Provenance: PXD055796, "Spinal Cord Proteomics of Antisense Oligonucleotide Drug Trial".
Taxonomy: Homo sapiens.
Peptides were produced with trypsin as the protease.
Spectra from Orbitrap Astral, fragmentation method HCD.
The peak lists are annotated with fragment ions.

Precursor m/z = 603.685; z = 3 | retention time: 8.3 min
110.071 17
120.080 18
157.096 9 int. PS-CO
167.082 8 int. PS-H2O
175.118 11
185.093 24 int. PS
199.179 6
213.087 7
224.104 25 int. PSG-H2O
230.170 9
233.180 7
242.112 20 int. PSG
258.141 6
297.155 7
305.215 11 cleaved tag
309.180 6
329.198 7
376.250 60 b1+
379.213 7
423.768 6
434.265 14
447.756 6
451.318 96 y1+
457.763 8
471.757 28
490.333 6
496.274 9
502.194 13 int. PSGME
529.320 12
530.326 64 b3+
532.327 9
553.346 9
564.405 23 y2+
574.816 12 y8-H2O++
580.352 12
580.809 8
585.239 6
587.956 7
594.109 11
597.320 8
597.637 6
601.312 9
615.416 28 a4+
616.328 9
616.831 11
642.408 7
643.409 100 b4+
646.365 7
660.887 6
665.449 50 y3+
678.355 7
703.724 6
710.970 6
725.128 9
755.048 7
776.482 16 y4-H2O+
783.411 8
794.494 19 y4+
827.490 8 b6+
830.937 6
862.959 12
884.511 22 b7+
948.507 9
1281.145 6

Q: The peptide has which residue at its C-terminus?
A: That is lysine (K).

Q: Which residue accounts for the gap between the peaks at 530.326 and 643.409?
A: The spacing comes out at 113.083. That corresponds to leucine or isoleucine (L/I), residue mass 113.084.

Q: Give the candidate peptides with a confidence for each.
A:
- [+304.2071]-APGIPSGMETLK[+304.2071] | 99%

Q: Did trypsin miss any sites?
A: There are none.

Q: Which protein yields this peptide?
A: Sulfotransferase 1A1 (SULT1A1, P50225), residues 86 to 97.

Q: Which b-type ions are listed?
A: b1, b3, b4, b6 and b7.

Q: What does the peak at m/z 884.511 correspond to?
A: Peak m/z 884.511 -> b7+: the first 7 residues (APGIPSG), charge 1+.